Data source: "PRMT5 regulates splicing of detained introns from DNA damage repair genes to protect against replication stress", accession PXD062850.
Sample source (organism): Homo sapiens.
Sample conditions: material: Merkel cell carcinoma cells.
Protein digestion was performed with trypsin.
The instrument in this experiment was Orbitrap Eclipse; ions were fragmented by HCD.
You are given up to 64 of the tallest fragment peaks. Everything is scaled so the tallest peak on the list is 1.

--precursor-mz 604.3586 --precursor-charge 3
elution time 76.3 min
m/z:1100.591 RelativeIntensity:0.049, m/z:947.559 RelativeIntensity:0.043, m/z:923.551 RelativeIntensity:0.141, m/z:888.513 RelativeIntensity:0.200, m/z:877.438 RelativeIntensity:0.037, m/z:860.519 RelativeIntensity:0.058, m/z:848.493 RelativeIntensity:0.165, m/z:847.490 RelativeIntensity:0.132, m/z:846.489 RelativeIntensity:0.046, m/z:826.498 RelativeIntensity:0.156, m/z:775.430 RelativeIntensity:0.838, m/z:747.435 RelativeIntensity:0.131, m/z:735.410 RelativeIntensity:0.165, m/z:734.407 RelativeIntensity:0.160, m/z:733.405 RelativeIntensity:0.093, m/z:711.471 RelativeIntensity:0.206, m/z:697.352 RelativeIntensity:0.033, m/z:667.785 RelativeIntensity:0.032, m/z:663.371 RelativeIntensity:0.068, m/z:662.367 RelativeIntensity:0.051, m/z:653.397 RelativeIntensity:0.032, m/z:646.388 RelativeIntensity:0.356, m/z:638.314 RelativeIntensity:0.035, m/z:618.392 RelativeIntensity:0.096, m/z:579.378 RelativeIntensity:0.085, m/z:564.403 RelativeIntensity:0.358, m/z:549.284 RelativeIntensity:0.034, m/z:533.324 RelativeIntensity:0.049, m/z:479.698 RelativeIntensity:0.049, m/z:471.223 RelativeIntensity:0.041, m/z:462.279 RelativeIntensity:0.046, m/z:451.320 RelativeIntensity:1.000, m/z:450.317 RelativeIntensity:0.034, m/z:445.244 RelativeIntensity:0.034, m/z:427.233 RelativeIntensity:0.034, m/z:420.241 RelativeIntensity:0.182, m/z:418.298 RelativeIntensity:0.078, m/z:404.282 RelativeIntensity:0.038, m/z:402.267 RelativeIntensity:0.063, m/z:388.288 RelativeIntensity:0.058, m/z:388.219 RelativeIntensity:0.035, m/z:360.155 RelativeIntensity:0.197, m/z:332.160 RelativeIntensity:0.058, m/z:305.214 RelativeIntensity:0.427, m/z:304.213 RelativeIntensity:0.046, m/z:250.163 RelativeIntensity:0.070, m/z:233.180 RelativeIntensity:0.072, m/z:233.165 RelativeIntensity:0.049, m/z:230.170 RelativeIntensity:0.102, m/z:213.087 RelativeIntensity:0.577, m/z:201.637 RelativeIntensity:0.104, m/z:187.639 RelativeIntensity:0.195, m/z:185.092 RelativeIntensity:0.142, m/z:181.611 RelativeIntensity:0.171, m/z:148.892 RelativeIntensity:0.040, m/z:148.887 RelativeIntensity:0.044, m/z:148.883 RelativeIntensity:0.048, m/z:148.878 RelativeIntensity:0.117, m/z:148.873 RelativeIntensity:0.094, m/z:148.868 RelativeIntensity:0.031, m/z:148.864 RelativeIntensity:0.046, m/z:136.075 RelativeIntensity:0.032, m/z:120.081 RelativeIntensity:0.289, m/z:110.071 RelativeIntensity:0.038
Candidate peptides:
1. (tmtpro)-PPFELPDFIK(tmtpro) (prob. 99%)
Chemical formula: C76[13C]14H137N13[15N]4O21 | Calculated mass: 1810.0526 Da | Mass error: +0.8 ppm | Bond coverage: 8 of 9 | Protein match: Splicing factor 3B subunit 2 (SF3B2, Q13435) | Position in protein: 520-529 | Taxon: Homo sapiens | Neutral mass: 1810.054 Da
Annotated peaks: {"y1": 451.320, "y2": 564.403, "y3": 711.471, "y4": 826.498, "y5": 923.551, "y5^2+": 462.279, "b1": 402.267, "b3": 646.388, "b4": 775.430, "b5": 888.513, "b7": 1100.591, "a3": 618.392, "a4": 747.435, "a5": 860.519, "int PD-28": 185.092, "int PD": 213.087, "int PDF": 360.155, "imm(F)": 120.081, "cleaved tag": 305.214}